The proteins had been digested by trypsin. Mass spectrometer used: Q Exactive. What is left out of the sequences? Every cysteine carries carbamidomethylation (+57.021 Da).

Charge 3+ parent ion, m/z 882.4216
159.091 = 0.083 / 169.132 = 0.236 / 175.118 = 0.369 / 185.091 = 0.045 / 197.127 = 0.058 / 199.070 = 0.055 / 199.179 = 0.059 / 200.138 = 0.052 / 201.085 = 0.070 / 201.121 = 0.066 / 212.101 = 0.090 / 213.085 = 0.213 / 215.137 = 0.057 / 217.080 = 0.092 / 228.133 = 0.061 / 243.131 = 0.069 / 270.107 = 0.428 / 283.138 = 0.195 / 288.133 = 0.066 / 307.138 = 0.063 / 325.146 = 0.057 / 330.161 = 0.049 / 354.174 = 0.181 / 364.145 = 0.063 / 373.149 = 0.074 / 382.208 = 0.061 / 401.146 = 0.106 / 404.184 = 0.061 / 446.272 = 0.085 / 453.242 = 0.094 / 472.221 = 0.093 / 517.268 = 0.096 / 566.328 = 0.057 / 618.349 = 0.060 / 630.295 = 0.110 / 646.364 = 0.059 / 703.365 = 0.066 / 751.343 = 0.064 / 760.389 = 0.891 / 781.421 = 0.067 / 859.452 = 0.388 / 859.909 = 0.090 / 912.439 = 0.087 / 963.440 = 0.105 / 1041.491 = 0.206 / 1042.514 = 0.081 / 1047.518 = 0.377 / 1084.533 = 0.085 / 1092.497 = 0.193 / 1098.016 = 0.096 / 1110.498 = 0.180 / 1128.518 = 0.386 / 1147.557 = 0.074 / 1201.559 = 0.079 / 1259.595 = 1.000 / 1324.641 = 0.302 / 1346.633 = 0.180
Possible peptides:
1. AALDTGAFDTFYLPDGMVGSVLNDR: 0.90
Molecular formula: C117H177N29O39S
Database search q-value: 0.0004
Residues whose order the peaks leave open: A1-T10, Y12-L13, P14-D15, G16-M17, S20-V21, N23-D24
Fragment annotation: y12 = 1259.60 | y7 = 760.39 | int(PDG) = 270.11 | y8 = 859.45 | y10 = 1047.52 | y1 = 175.12 | int(PD) = 213.09 | b11-H2O = 1092.50 | b11 = 1110.50 | y12^2 = 630.30 | int(PDGM) = 401.15 | b10 = 963.44 | y4 = 517.27 | int(DT) = 217.08 | y6 = 703.37 | int(GMV) = 288.13 | int(FDT) = 364.15 | y3 = 404.18 | int(LN) = 228.13 | int(DT-H2O) = 199.07 | int(LN-CO) = 200.14 | int(LDT) = 330.16 | int(PD-CO) = 185.09